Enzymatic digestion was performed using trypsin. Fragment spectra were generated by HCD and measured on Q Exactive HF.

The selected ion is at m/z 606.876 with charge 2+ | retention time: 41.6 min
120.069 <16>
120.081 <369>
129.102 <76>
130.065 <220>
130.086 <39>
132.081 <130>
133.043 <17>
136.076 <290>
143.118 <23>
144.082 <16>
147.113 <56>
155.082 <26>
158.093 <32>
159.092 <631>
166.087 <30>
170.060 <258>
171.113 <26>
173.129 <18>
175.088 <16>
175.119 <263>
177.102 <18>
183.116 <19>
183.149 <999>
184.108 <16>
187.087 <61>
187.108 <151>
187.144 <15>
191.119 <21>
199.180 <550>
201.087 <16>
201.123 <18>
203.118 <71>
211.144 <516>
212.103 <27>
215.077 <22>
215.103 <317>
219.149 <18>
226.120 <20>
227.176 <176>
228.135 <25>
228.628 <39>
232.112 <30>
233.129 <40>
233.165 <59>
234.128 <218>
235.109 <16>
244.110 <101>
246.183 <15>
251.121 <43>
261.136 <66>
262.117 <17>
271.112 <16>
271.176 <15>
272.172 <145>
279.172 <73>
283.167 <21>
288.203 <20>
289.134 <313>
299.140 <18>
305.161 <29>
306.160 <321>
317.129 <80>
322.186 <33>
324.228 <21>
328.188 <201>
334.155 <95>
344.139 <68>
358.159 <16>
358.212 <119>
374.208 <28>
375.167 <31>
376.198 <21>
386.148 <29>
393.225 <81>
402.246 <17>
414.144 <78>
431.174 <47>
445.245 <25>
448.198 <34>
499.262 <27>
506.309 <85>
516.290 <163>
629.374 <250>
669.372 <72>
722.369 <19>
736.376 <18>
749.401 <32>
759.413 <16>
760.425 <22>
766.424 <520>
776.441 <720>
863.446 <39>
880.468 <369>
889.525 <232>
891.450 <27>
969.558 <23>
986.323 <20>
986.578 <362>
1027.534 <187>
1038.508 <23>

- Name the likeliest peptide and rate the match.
  LIPLFINNIR
Confidence: 99%
Alternative assignments: none in contention

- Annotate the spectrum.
  y1 +R 175.12; y2 +I 288.20; y3 +N 402.25; y4 +N 516.29; y5 +I 629.37; y6 +F 776.44; y7 +L 889.53; y8 +P 986.58; b2 +LI 227.18; b3 +P 324.23; y1-NH3 158.09; y2-NH3 271.18; y4-NH3 499.26; y6-NH3 759.41; y8-NH3 969.56; a2 199.18; PLF internal 358.21; immonium F 120.08

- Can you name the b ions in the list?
  b2 and b3.

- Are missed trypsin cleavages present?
  Count: 0.

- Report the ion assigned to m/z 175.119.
  The signal at m/z 175.119 is annotated y1: the last residue (R), charge 1+.

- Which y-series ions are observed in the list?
  y1, y2, y3, y4, y5, y6, y7 and y8.